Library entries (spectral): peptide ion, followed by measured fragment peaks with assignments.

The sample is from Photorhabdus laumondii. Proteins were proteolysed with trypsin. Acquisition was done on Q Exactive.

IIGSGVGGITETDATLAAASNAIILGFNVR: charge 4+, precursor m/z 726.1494
[1372.701,45] (b15)
[1354.688,130] (b15-H2O)
[1271.651,38] (b14)
[1203.686,70] (y11)
[1200.611,65] (b13)
[1133.637,37]
[1116.672,53]
[1062.596,75]
[1045.516,44]
[1002.613,78] (y9)
[987.492,34]
[986.007,75]
[984.539,63] (b11)
[977.001,41]
[934.538,159]
[932.420,44]
[931.576,213] (y8)
[923.502,52]
[922.501,39]
[904.016,78]
[868.988,66]
[868.491,54]
[855.502,46] (b10)
[837.487,39] (b10-H2O)
[818.489,647] (y7)
[814.433,35]
[810.416,66]
[809.417,64]
[808.418,36]
[779.429,80]
[778.911,66]
[778.447,184]
[769.459,53]
[754.447,132] (b9)
[736.439,45] (b9-H2O)
[734.390,84]
[712.403,36]
[705.405,640] (y6)
[686.852,57]
[677.847,90]
[641.363,79] (b8)
[623.352,39] (b8-H2O)
[615.386,57]
[599.319,55]
[592.321,1000] (y5)
[582.290,38]
[535.299,168] (y4)
[528.272,72]
[527.320,95] (b6)
[510.264,34]
[499.335,36]
[486.339,42]
[486.231,50]
[457.237,43]
[415.194,89]
[414.236,61]
[388.231,55] (y3)
[344.157,72] (AASN internal)
[273.120,71] (ASN internal)
[258.109,76]
[244.165,48]
[229.118,47]
[227.176,115] (b2)
[199.181,191] (a2)
How sure: very high, 99%

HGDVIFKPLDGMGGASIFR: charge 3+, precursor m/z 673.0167
[1348.703,69] (y13)
[1229.550,60]
[1220.611,977] (y12)
[1123.558,305] (y11)
[1010.473,875] (y10)
[940.492,143] (y18++)
[912.475,69]
[895.446,888] (y9)
[886.465,75]
[838.423,207] (y8)
[797.431,235] (b7)
[772.421,194]
[771.418,132]
[715.250,106]
[714.256,261]
[713.255,215]
[707.384,783] (y7)
[686.362,124]
[675.247,102]
[674.857,147] (y13++)
[671.374,270]
[670.357,343]
[669.336,582] (b6)
[667.346,141] (precursor-NH3+++)
[667.013,92] (precursor-H2O+++)
[656.235,158]
[650.364,185] (y6)
[641.341,168] (a6)
[617.833,88]
[614.353,68]
[613.350,67]
[610.809,507] (y12++)
[593.340,65] (y5)
[561.801,118] (b10++)
[522.265,628] (b5)
[504.290,103] (b9++)
[494.273,197] (a5)
[490.290,78]
[482.309,1000]
[459.156,71]
[447.746,185] (b8++)
[438.234,60]
[409.183,534] (b4)
[385.208,113] (GDVI internal)
[383.193,67] (PLDG internal)
[381.188,182] (a4)
[372.122,163]
[367.245,121]
[328.187,76] (DVI internal)
[326.171,229] (PLD internal)
[310.115,353] (b3)
[305.161,63] (y2-NH3)
[292.104,95] (b3-H2O)
[276.171,286] (FK internal)
[272.172,365]
[272.126,164] (GDV internal)
[257.096,155]
[229.100,145]
[216.098,62] (GAS internal)
[211.144,185] (PL internal)
[195.088,397] (b2)
[183.149,419] (PL-CO internal)
[175.119,163] (y1)
[167.093,76] (a2)
How sure: very high, 99%

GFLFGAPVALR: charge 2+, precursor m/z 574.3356
[943.575,128] (y9)
[830.489,831] (y8)
[813.467,12] (y8-NH3)
[683.420,1000] (y7)
[666.398,26] (y7-NH3)
[626.398,117] (y6)
[565.322,44]
[555.362,545] (y5)
[538.336,39] (y5-NH3)
[458.313,10] (y4)
[446.237,16]
[420.230,10]
[418.245,12]
[401.219,27]
[396.226,12]
[389.218,20] (LFGA internal)
[361.224,19]
[359.241,26] (y3)
[342.214,11] (y7++)
[318.182,360] (b3)
[307.144,11]
[278.185,87] (y5++)
[276.135,27] (FGA internal)
[273.160,85]
[268.166,18] (APV internal)
[262.119,22]
[261.160,69] (FL internal)
[233.165,182] (FL-CO internal)
[205.097,619] (b2)
[177.102,400] (a2)
[175.119,91] (y1)
[120.081,262] (imm. F)
[97.423,11]
[86.097,795] (imm. L/I)
How sure: very high, 99%

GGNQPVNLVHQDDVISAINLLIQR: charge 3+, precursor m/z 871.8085
[1734.957,148] (y15)
[1597.896,100] (y14)
[1473.714,94] (b14)
[1469.836,94] (y13)
[1374.645,51] (b13)
[1354.838,57]
[1352.662,108]
[1329.759,47]
[1239.787,80] (y11)
[1230.649,91]
[1216.660,103]
[1184.661,64] (y21-NH3++)
[1142.744,55]
[1140.713,377] (y10)
[1129.140,636] (y20++)
[1120.632,116] (y20-NH3++)
[1117.578,260]
[1081.109,55]
[1044.536,75]
[1031.079,94] (y18++)
[1027.628,1000] (y9)
[1018.498,170]
[988.547,49]
[940.596,348] (y8)
[921.450,74]
[903.469,63]
[869.558,413] (y7)
[867.980,168] (y15++)
[860.491,56]
[807.399,51]
[788.447,50]
[767.443,65]
[756.475,600] (y6)
[737.360,78] (b14++)
[728.848,65] (b14-NH3++)
[723.358,58]
[714.851,50]
[708.330,62]
[687.825,95] (b13++)
[679.312,68] (b13-NH3++)
[660.385,78] (PVNLVH internal)
[642.431,157] (y5)
[595.246,91]
[529.348,253] (y4)
[523.326,89] (PVNLV internal)
[496.180,77] (HQDD internal)
[486.294,171]
[424.256,120] (PVNL internal)
[416.263,219] (y3)
[415.220,56]
[357.152,256] (b4)
[340.125,187] (b4-NH3)
[339.142,61] (b4-H2O)
[311.172,100] (PVN internal)
[303.178,124] (y2)
[283.104,89]
[246.120,427]
[243.110,157] (NQ internal)
[229.094,307] (b3)
[228.131,58] (NL internal)
[226.083,86]
[215.136,65]
[209.129,52]
[187.141,69]
How sure: very high, 99%

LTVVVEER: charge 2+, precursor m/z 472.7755
[841.442,27]
[831.458,146] (y7)
[830.460,64]
[814.483,14]
[743.454,15]
[730.410,364] (y6)
[717.379,168]
[685.330,15]
[676.356,108]
[643.853,14]
[631.341,356] (y5)
[630.371,33]
[607.829,16]
[602.353,27]
[551.293,13]
[538.263,14]
[532.274,264] (y4)
[470.262,14]
[463.769,15] (precursor-H2O++)
[456.248,17]
[433.204,65] (y3)
[413.279,14] (b4)
[387.152,14]
[361.210,43]
[357.177,87]
[316.115,21]
[314.209,21] (b3)
[304.162,104] (y2)
[296.197,144] (b3-H2O)
[269.106,77]
[262.140,39]
[252.081,26]
[245.077,18]
[244.093,61]
[241.113,29]
[227.176,43]
[215.139,191] (b2)
[201.124,52] (TV internal)
[199.181,254]
[199.144,55] (VV internal)
[197.129,130] (b2-H2O)
[187.144,318] (a2)
[187.109,15]
[175.119,94] (y1)
[173.129,61] (TV-CO internal)
[171.149,88] (VV-CO internal)
[169.134,33]
[166.061,33]
[152.107,37]
[147.113,34]
[145.061,18]
[142.123,75]
[129.102,34]
[125.108,27]
[120.081,15]
[117.066,15]
[110.072,14]
[104.054,24]
[101.072,22]
[86.097,1000] (imm. L/I)
[84.081,21]
[74.061,25] (imm. T)
[72.082,302] (imm. V)
[70.066,15]
How sure: very high, 99%